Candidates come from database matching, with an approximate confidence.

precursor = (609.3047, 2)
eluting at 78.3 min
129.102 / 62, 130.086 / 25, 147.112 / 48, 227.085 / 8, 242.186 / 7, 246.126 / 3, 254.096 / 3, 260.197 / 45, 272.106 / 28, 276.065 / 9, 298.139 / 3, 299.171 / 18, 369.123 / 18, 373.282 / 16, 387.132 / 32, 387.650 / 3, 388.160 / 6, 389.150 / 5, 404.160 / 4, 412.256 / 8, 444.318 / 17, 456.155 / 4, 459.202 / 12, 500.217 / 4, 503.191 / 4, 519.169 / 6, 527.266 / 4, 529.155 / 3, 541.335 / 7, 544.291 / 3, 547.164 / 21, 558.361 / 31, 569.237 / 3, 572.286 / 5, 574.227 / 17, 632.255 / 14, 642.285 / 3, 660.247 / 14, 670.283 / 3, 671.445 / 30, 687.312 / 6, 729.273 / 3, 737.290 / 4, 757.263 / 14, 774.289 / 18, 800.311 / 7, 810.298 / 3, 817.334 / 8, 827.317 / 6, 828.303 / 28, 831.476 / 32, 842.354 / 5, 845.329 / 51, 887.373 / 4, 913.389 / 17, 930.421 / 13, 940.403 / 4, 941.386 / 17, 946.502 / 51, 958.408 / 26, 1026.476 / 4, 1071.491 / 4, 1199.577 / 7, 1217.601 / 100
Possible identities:
1. C[+39.9949]KDC[+57.0215]LNALLK: 75%
2. something unlisted: 25%
Explained peaks:
y1 147.11
y2 260.20
y3 373.28
y4 444.32
y5 558.36
y6 671.45
y7 831.48
y8 946.50
b2 272.11
b3 387.13
b4 547.16
b5 660.25
b6 774.29
b6(2+) 387.65
b7 845.33
b8 958.41
b9 1071.49
y1-18 129.10
y1-17 130.09
y2-18 242.19
y5-17 541.34
b2-18 254.10
b3-18 369.12
b4-18 529.16
b6-17 757.26
b7-18 827.32
b7-17 828.30
b8-18 940.40
b8-17 941.39
a4 519.17
a5 632.26
a7 817.33
a8 930.42
parent 1217.60
int(DC[+57.0215]) 276.07
int(LNA) 299.17
int(DC[+57.0215]L) 389.15
int(KDC[+57.0215]) 404.16
int(LNAL) 412.26
int(C[+57.0215]LNA) 459.20
int(DC[+57.0215]LN) 503.19

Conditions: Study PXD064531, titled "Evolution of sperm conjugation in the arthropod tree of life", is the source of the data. Sample conditions: organism: Cuerna striata; material: spermatostyles (pooled from several males); extract: SDS-PAGE gel slice, in-gel tryptic digest; fraction: gel slice 3. Enzyme used for proteolysis: trypsin. The spectra were recorded on Orbitrap Fusion Lumos.